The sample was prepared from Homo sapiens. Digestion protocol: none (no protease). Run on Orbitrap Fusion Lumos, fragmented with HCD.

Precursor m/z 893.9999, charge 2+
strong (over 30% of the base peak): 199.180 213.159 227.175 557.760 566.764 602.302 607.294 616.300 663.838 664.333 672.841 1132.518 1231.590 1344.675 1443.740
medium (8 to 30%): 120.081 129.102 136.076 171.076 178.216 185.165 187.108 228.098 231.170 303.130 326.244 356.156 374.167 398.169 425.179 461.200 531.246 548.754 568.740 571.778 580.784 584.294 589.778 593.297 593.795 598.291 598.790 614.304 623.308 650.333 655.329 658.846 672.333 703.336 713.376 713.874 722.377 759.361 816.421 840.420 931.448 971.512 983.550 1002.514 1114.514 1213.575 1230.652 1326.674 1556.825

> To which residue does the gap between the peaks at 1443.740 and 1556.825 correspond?
gap=113.085; residue=leucine or isoleucine (L/I); residue mass=113.084

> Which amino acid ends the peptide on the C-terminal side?
Valine (V).

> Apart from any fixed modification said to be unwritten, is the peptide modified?
None.

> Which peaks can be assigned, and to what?
231.170 = y2 +IV; 303.130 = b4; 374.167 = b5 +A; 461.200 = b6 +S; 703.336 = b9 +GGK; 816.421 = b10 +I; 931.448 = b11 +D; 1132.518 = b13 +NS; 566.764 = b13^2+; 1231.590 = b14 +V; 616.300 = b14^2+; 1344.675 = b15 +L; 672.841 = b15^2+; 1443.740 = b16 +V; 722.377 = b16^2+; 1556.825 = b17 +L; 213.159 = y2-18; 326.244 = y3-18; 228.098 = b3-18; 356.156 = b5-18; 1114.514 = b13-18; 557.760 = b13-18^2+; 1213.575 = b14-18; 607.294 = b14-18^2+; 1326.674 = b15-18; 663.838 = b15-18^2+; 664.333 = b15-17^2+; 713.376 = b16-18^2+; 187.108 = internal SV; 199.180 = internal LI-28; 227.175 = internal LI; 713.874 = b16-18^2+ isotope

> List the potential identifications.
1. ASSGASGGKIDNSVLVLIV: very strong, 99%

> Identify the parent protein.
Apoptosis-inducing factor 1, mitochondrial (AIFM1, O95831), residues 55 to 73.